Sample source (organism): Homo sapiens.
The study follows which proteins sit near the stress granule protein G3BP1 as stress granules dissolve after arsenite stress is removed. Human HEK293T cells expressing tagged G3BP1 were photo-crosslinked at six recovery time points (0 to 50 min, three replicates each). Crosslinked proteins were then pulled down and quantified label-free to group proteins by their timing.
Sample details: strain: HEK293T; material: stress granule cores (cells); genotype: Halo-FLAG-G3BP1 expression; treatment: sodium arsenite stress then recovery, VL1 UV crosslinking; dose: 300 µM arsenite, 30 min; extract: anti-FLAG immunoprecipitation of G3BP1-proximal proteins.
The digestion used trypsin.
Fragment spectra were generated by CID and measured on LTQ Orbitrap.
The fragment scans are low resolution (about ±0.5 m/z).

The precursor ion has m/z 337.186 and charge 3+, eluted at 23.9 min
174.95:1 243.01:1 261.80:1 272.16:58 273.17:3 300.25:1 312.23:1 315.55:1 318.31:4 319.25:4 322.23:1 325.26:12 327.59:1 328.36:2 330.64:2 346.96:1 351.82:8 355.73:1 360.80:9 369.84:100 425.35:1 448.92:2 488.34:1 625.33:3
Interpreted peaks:
* 272.16 = y2 +PR
* 369.84 = b7++
* 360.80 = b7-H2O++
Proposed sequence: LAHISTDPR, probability 0.75 / something else, probability 0.25
Precursor neutral mass: 1008.536 Da